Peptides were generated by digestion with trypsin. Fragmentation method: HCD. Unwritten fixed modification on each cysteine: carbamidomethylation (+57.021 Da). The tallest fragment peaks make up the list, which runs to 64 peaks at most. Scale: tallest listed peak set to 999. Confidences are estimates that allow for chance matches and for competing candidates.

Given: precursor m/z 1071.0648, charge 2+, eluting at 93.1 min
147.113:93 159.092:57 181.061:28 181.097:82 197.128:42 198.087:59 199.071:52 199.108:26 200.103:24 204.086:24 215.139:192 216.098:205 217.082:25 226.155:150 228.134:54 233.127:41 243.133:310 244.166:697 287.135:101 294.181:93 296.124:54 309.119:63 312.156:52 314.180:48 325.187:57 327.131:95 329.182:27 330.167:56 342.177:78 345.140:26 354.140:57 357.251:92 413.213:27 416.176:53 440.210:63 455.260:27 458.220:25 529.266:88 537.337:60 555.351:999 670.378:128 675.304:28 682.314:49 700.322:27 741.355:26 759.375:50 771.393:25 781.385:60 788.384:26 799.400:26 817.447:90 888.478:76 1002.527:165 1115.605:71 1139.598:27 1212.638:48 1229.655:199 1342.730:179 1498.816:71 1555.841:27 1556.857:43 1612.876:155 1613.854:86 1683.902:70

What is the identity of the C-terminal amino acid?
Lysine, K.

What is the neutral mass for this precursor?
The calculation (m/z − 1.00728) × 2 returns 2140.115 Da.

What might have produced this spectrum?
LESQAGGGVINLNAFDPTLPK
ID confidence: 99%

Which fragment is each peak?
147.113 y1 | 181.097 internal PT-H2O | 198.087 internal SQ-H2O | 199.071 internal ES-H2O | 199.108 internal PT | 200.103 internal QA | 215.139 a2 | 216.098 internal SQ | 217.082 internal ES | 226.155 y2-H2O | 228.134 internal IN | 243.133 b2 | 244.166 y2 | 287.135 internal SQA | 312.156 b3-H2O | 327.131 internal ESQ-H2O | 330.167 b3 | 342.177 internal NLN | 345.140 internal ESQ | 357.251 y3 | 413.213 internal NLNA | 416.176 internal ESQA | 440.210 b4-H2O | 455.260 internal INLN | 458.220 b4 | 529.266 b5 | 537.337 y5-H2O | 555.351 y5 | 670.378 y6 | 682.314 b8-H2O | 700.322 b8 | 781.385 b9-H2O | 799.400 b9 | 817.447 y7 | 888.478 y8 | 1002.527 y9 | 1115.605 y10 | 1139.598 b12 | 1212.638 y11-NH3 | 1229.655 y11 | 1342.730 y12 | 1498.816 y14 | 1555.841 y15 | 1556.857 y15 iso1 | 1612.876 y16 | 1683.902 y17

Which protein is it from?
Fumarylacetoacetate hydrolase domain containing 2A (FAHD2A, A0A5F5PJB5), residues 43 to 63.

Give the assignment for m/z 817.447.
m/z 817.447 is assigned as y7, that is, the last 7 residues (FDPTLPK), charge 1+.

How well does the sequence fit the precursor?
Referenced to the computed m/z of 1071.0655, the error is -0.6 ppm.

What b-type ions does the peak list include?
b2, b3, b4, b5, b8, b9 and b12.